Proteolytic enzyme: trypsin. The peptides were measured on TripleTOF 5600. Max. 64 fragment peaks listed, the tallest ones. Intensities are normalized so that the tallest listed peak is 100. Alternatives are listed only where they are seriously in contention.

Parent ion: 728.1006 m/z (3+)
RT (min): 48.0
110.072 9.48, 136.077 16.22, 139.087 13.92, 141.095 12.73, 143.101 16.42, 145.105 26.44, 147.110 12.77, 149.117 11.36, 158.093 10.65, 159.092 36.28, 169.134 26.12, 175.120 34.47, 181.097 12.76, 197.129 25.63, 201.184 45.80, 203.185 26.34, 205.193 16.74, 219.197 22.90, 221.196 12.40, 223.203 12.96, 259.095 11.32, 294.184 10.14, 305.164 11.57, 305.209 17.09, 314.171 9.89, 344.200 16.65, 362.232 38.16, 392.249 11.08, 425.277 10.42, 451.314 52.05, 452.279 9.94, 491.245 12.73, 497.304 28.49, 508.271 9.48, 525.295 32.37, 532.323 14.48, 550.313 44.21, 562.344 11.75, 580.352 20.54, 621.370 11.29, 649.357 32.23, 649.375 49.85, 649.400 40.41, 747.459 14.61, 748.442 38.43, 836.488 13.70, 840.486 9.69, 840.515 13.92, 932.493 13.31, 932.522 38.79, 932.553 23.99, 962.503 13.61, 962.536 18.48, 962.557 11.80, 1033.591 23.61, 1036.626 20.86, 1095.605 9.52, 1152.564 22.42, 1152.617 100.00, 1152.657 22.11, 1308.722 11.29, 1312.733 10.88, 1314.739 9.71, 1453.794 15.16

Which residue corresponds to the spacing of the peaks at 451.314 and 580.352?
A gap of 129.038 fits glutamate (E), residue mass 129.043.

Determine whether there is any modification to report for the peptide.
Yes, an iTRAQ 8-plex tag on the N-terminus and an iTRAQ 8-plex tag on K15.

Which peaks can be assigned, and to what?
305.21 whole tag; 314.17 int VVD; 392.25 b1; 451.31 y1; 550.31 b3; 562.34 y2-H2O; 580.35 y2; 649.38 b4; 748.44 b5; 840.52 y4; 962.54 b7; 1033.59 b8; 1036.63 y6

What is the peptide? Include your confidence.
(+304.21)-SSAVVVDAIPVFLEK(+304.21) (high, 99%)